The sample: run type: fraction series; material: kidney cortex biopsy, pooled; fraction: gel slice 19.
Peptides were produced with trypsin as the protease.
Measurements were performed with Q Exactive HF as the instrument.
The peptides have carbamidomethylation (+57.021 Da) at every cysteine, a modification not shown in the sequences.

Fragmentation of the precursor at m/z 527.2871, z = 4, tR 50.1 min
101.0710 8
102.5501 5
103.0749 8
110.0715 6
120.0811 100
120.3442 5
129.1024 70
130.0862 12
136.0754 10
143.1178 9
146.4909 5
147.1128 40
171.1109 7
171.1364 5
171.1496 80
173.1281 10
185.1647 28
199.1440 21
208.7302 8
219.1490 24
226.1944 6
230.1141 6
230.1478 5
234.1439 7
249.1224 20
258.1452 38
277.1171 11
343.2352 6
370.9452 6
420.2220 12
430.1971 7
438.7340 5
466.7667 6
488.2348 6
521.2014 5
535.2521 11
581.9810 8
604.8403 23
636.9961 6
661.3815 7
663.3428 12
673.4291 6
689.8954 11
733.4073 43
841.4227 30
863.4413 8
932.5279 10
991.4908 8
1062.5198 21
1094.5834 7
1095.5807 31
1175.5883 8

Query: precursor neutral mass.
2105.119 Da = 4 × (m/z − 1.00728).

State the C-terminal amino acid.
K = lysine.

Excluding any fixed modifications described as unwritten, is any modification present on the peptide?
Modifications to report: none.

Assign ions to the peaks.
147.1128 (y1), 234.1439 (y2), 420.2220 (y3), 535.2521 (y4), 663.3428 (y5), 438.7340 (y7++), 991.4908 (y8), 1062.5198 (y9), 1175.5883 (y10), 199.1440 (b2), 129.1024 (y1-H2O), 130.0862 (y1-NH3), 171.1496 (a2), 101.0710 (immonium Q), 120.0811 (immonium F)

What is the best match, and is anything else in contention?
#1 VVFEQTKVIADNVKDWSK [0.99]

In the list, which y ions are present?
y1, y2, y3, y4, y5, y7, y8, y9 and y10.

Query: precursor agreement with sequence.
+1.7 ppm, based on a calculated m/z of 527.2862.

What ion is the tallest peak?
What appears at m/z 120.0811 is immonium F, namely the immonium ion of phenylalanine.

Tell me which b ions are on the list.
b2.